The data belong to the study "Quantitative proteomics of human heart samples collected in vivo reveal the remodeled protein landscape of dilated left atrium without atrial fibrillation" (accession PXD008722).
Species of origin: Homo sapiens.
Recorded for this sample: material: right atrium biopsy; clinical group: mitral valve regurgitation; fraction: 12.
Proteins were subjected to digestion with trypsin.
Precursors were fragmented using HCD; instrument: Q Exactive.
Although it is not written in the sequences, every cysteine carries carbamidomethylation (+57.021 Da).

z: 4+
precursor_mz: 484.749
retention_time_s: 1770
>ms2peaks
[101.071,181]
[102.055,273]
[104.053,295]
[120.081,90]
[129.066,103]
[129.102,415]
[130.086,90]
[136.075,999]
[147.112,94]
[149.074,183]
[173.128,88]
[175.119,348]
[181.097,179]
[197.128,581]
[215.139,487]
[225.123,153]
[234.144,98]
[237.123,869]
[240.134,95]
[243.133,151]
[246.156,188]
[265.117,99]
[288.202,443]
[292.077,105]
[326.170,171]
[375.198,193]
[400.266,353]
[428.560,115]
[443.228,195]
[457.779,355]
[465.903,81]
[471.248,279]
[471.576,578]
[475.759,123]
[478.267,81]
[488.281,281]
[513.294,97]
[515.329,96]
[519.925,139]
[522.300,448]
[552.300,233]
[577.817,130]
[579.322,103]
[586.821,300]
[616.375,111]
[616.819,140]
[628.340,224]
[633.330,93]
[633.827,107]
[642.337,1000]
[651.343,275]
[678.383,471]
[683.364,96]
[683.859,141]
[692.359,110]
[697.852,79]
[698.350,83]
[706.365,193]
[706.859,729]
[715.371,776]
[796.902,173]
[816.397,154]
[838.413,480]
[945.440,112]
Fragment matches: 175.119 y(1) | 288.202 y(2) | 515.329 y(4) | 400.266 y(6)++ | 457.779 y(7)++ | 522.300 y(8)++ | 586.821 y(9)++ | 651.343 y(10)++ | 715.371 y(11)++ | 796.902 y(12)++ | 243.133 b(2) | 513.294 y(8)-H2O++ | 577.817 y(9)-H2O++ | 642.337 y(10)-H2O++ | 706.365 y(11)-H2O++ | 706.859 y(11)-NH3++ | 225.123 b(2)-H2O | 326.170 b(3)-H2O | 102.055 a(1) | 215.139 a(2) | 237.123 internal TY-CO | 265.117 internal TY | 101.071 immonium Q | 136.075 immonium Y
Interpretation: ELTYQT(fo)EEDRKNILR
Certainty: 0.45
Lower-ranked matches: ELTYQT(fo)EEDRKNLLR (confidence 0.45)
Measured neutral mass: 1934.967 Da